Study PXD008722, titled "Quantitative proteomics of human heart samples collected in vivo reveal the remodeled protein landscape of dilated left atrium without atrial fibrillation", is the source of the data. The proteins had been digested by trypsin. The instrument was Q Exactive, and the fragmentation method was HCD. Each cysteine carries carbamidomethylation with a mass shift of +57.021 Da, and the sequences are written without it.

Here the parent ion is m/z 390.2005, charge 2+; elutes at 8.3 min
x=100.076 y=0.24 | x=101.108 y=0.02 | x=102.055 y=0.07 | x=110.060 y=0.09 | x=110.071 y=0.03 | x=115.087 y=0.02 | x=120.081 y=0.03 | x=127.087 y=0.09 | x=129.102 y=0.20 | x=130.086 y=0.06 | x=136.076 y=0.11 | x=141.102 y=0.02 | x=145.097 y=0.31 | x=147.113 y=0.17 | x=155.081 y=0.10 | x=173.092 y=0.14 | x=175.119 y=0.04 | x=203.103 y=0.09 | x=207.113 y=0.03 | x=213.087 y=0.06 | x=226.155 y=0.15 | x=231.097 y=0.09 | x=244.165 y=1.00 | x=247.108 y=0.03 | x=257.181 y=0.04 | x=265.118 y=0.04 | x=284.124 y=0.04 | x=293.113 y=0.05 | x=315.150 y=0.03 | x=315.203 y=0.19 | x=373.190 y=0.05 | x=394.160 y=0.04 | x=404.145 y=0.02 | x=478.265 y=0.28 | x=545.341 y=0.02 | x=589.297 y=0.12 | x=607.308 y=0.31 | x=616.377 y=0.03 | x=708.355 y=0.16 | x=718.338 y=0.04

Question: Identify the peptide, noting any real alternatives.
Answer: ATEYAPK - secure, 99%

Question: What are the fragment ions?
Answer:
147.113,y1
244.165,y2
315.203,y3
478.265,y4
607.308,y5
708.355,y6
173.092,b2
129.102,y1-H2O
130.086,y1-NH3
226.155,y2-H2O
589.297,y5-H2O
155.081,b2-H2O
284.124,b3-H2O
145.097,a2
203.103,internal TE-CO
213.087,internal TE-H2O
231.097,internal TE
265.118,internal EY-CO
293.113,internal EY
394.160,internal TEY
101.108,immonium K
102.055,immonium E
136.076,immonium Y

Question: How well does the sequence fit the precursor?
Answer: The calculated m/z comes out at 390.2003, for an error of +0.4 ppm.

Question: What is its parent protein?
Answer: Small ribosomal subunit protein mS31 (MRPS31, Q92665), residues 139 to 145.